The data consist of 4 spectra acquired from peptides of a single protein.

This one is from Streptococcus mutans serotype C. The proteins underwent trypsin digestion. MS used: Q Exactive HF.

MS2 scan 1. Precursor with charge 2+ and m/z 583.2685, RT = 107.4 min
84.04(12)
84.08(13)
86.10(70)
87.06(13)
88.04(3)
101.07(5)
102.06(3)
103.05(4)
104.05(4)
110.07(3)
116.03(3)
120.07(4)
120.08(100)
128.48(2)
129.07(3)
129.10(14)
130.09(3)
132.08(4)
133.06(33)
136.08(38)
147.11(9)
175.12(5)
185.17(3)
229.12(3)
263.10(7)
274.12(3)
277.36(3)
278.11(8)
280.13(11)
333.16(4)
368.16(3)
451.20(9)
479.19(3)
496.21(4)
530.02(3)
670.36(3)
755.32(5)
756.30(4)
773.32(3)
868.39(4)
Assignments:
84.04 → immonium Q-NH3
86.10 → immonium L/I
87.06 → immonium N
101.07 → a1
116.03 → y1-NH3
120.08 → immonium F
133.06 → y1
136.08 → immonium Y
263.10 → y2-NH3
278.11 → YN internal
280.13 → y2
333.16 → b3
368.16 → GFY internal
479.19 → b4-NH3
496.21 → b4
755.32 → b6-H2O
756.30 → b6-NH3
773.32 → b6
868.39 → b7-H2O
Ranked matches:
1. QGFYYNLFN: 99%

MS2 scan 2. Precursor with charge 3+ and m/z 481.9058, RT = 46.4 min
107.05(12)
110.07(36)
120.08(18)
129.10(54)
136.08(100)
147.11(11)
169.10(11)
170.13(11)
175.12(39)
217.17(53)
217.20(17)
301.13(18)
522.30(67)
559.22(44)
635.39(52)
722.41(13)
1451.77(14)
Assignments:
110.07 → immonium H
136.08 → immonium Y
175.12 → y1
301.13 → b2
522.30 → y4
559.22 → b5
635.39 → y5
Ranked matches:
1. HYGSNYSIAYLR: 99%

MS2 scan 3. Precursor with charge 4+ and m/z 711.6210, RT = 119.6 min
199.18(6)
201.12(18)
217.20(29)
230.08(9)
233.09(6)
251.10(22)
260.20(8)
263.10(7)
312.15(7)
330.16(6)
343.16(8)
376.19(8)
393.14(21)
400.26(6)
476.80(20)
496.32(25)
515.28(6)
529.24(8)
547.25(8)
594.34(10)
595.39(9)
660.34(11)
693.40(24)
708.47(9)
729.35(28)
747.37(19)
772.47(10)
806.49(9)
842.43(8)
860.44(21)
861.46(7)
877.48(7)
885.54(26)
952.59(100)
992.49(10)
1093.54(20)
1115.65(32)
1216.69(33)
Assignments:
201.12 → b2
230.08 → ND internal
260.20 → y2
263.10 → FD internal
312.15 → DLT-H2O internal
330.16 → DLT internal
343.16 → NDL internal
376.19 → LFD internal
393.14 → DYN internal
400.26 → b4
476.80 → y8(2+)
496.32 → y4
515.28 → b5
594.34 → PFIVH internal
595.39 → y5
693.40 → PFIVHV internal
708.47 → y6
729.35 → b7-H2O
747.37 → b7
842.43 → b8-H2O
860.44 → b8
861.46 → y14(2+)
952.59 → y8
992.49 → y16(2+)
1115.65 → y9
1216.69 → y10
Ranked matches:
1. SIKADMTLFDYNDLTYPFIVHVIK: 99%

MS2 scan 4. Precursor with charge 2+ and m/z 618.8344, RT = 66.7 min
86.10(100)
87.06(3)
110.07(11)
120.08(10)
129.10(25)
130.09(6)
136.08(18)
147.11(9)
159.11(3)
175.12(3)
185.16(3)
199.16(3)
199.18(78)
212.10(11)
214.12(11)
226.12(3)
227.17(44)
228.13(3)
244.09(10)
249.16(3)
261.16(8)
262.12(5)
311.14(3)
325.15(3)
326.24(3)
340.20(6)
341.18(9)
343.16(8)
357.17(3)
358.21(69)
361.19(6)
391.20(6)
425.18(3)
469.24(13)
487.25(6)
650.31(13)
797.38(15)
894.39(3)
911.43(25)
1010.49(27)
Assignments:
86.10 → immonium L/I
87.06 → immonium N
120.08 → immonium F
129.10 → y1-H2O
130.09 → y1-NH3
136.08 → immonium Y
147.11 → y1
199.18 → a2
212.10 → PN internal
214.12 → VN internal
227.17 → b2
261.16 → y2
262.12 → NF internal
311.14 → FY internal
326.24 → b3
340.20 → y3-H2O
341.18 → y3-NH3
358.21 → y3
361.19 → VNF internal
425.18 → NFY internal
469.24 → y4-H2O
487.25 → y4
650.31 → y5
797.38 → y6
894.39 → y7-NH3
911.43 → y7
1010.49 → y8
Ranked matches:
1. LIVNFYEPNK: 99%

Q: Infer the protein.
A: Peptide cleavage/export ABC transporter (IGS65_006450, A0AAX1K0V4).

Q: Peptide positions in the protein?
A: HYGSNYSIAYLR (72-83), SIKADMTLFDYNDLTYPFIVHVIK (111-134), LIVNFYEPNK (573-582), QGFYYNLFN (752-760).

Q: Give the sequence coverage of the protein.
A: 7% of the sequence (55 out of 760 residues).